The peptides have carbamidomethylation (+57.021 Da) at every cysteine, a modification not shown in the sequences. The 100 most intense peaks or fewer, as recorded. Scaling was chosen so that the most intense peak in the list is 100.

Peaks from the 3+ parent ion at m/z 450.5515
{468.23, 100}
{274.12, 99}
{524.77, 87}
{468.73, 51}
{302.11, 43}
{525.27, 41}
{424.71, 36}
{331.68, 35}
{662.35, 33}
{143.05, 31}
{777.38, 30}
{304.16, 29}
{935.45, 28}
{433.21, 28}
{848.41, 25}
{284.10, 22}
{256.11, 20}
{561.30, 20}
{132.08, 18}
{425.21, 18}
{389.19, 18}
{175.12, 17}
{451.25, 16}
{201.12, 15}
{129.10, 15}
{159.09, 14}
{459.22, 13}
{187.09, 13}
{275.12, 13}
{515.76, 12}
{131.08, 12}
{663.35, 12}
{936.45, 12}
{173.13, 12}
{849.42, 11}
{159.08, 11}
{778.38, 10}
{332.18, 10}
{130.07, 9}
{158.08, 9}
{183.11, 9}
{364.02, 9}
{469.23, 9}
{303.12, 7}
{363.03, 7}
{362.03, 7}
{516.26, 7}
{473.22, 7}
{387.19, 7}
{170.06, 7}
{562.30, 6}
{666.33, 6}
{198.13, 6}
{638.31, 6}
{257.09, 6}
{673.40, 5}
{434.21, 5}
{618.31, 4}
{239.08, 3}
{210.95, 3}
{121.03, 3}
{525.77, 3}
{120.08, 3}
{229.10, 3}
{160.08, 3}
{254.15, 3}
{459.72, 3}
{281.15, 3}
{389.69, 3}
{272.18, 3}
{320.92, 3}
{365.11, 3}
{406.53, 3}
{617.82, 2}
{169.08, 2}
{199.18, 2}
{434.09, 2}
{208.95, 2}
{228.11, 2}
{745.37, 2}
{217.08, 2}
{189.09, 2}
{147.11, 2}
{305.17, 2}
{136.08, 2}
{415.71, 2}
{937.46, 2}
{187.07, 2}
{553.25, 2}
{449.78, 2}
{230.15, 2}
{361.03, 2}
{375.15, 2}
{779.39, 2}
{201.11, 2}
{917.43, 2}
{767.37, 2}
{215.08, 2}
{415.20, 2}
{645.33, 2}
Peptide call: N[Deamidated]WLSADTKEER
Assignment confidence: 0.99
Other candidates: none
Elemental formula: C57H88N16O22 | Calculated mass: 1348.6259 Da | Precursor mass error: +5.0 ppm | Bonds covered: 10 of 10 | Precursor neutral mass: 1348.633 Da
Labelled peaks:
175.12: y(1)
304.16: y(2)
433.21: y(3)
561.30: y(4)
281.15: y(4)^2+
662.35: y(5)
331.68: y(5)^2+
777.38: y(6)
389.19: y(6)^2+
848.41: y(7)
424.71: y(7)^2+
935.45: y(8)
468.23: y(8)^2+
524.77: y(9)^2+
617.82: y(10)^2+
302.11: b(2)
415.20: b(3)
917.43: b(8)
459.22: b(8)^2+
415.71: y(7)-18^2+
515.76: y(9)-18^2+
284.10: b(2)-18
274.12: a(2)
131.08: SA-28 internal
159.08: SA internal
173.13: LS-28 internal
183.11: LS-18 internal
187.07: AD internal
189.09: DT-28 internal
201.12: LS internal
217.08: DT internal
230.15: TK internal
375.15: SADT internal
387.19: KEE internal
159.09: Imm-W
160.08: SA internal iso1
275.12: a(2) iso1
303.12: b(2) iso1
305.17: y(2) iso1
332.18: y(5)^2+ iso1
389.69: y(6)^2+ iso1
425.21: y(7)^2+ iso1
434.21: y(3) iso1
459.72: b(8)^2+ iso1
468.73: y(8)^2+ iso1
469.23: y(8)^2+ iso2
516.26: y(9)-18^2+ iso1
525.27: y(9)^2+ iso1
525.77: y(9)^2+ iso2
663.35: y(5) iso1
778.38: y(6) iso1
779.39: y(6) iso2
849.42: y(7) iso1
936.45: y(8) iso1
937.46: y(8) iso2

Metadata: The sample was sourced from Homo sapiens. The proteins had been digested by trypsin. Tandem mass spectra were obtained by HCD.